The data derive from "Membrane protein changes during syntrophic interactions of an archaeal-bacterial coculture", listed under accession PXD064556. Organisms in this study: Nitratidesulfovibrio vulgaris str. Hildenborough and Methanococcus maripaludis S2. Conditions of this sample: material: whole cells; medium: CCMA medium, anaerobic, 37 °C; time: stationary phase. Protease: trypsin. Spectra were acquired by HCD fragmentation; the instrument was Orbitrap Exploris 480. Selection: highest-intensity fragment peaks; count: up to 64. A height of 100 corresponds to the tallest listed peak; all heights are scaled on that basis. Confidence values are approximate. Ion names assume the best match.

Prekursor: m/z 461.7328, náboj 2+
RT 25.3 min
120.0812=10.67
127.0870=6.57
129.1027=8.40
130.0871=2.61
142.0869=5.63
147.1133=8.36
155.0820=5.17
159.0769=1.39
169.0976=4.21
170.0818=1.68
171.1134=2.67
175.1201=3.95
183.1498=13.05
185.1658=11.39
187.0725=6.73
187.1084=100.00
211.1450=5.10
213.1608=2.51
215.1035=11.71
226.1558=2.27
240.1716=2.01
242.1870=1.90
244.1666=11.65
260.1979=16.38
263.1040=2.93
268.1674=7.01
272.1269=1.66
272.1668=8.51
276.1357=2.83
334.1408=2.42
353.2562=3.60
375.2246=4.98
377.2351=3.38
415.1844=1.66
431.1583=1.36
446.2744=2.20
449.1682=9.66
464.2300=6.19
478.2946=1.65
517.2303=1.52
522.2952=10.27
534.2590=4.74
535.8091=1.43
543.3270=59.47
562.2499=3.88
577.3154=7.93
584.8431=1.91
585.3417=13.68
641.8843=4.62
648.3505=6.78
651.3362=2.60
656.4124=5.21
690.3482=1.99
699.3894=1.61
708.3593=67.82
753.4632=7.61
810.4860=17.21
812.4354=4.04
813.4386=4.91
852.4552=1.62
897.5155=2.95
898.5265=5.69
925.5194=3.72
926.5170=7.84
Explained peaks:
mz,ion
147.1133,y1 +K
260.1979,y2 +L
375.2246,y3 +D
522.2952,y4 +F
651.3362,y5 +E
708.3593,y6 +G
215.1035,b2 +DV
272.1269,b3 +G
129.1027,y1-H2O
130.0871,y1-NH3
242.1870,y2-H2O
690.3482,y6-H2O
187.1084,a2
159.0769,internal GE-CO
187.0725,internal GE
263.1040,internal FD
334.1408,internal GEF
449.1682,internal GEFD
120.0812,F immonium
Likeliest peptide: DVGEFDLK
P(correct): 99%
PTMs: none | Formula: C41H63N9O15 | Calculated mass: 921.4444 Da | Intensity explained: 49% | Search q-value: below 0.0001 | Residues whose order the peaks leave open: D1-V2
Probably co-isolated: IGPLPGITR [z=2] - b2 171.1134, y1 175.1201, b3 268.1674, y4 446.2744, y5 543.3270, y6 656.4124, y7 753.4632, y8 810.4860